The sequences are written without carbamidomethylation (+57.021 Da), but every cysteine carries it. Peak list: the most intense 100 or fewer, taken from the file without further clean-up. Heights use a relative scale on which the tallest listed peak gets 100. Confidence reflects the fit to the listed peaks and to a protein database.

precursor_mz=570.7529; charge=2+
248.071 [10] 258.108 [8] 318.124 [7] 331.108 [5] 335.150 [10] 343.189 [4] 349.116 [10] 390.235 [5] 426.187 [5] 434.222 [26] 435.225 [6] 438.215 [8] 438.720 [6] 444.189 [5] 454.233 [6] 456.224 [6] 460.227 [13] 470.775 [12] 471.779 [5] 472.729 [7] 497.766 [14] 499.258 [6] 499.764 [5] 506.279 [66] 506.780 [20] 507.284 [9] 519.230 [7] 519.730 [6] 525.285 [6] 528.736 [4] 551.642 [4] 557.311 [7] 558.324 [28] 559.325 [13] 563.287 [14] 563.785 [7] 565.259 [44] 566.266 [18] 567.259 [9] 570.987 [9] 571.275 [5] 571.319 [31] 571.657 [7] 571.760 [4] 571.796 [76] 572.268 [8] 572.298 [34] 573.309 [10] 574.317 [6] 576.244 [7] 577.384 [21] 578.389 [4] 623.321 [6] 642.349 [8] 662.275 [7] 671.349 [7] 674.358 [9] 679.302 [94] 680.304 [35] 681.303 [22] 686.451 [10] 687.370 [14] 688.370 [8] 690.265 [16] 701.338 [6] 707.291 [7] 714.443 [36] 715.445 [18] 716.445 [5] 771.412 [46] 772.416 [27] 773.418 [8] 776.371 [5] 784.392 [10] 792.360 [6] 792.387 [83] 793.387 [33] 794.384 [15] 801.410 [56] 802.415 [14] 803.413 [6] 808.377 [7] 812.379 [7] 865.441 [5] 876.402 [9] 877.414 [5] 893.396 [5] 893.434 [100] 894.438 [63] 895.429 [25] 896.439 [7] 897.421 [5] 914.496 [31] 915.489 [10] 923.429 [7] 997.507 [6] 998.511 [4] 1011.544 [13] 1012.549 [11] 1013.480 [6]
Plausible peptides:
* SCTLNMVCR, 0.99
Modifications: only the fixed ones
Bonds covered: 6 of 8
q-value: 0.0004
Annotated peaks:
mz,ion
335.150,y2 +CR
434.222,y3 +V
565.259,y4 +M
679.302,y5 +N
792.387,y6 +L
893.434,y7 +T
248.071,b2 +SC
349.116,b3 +T
576.244,b5 +LN
707.291,b6 +M
318.124,y2-NH3
662.275,y5-NH3
876.402,y7-NH3
438.215,y7-H2O^2
331.108,b3-H2O
444.189,b4-H2O
690.265,b6-NH3
460.227,internal TLNM
435.225,y3+i
438.720,y7-H2O^2+i
566.266,y4+i
680.304,y5+i
681.303,y5+2i
793.387,y6+i
794.384,y6+2i
877.414,y7-NH3+i
894.438,y7+i

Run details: Sample species: Adineta vaga. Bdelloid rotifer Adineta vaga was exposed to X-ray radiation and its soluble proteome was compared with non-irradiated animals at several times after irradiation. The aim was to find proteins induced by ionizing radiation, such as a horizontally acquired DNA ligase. Protease for the digest: trypsin. Acquisition instrument: timsTOF Pro.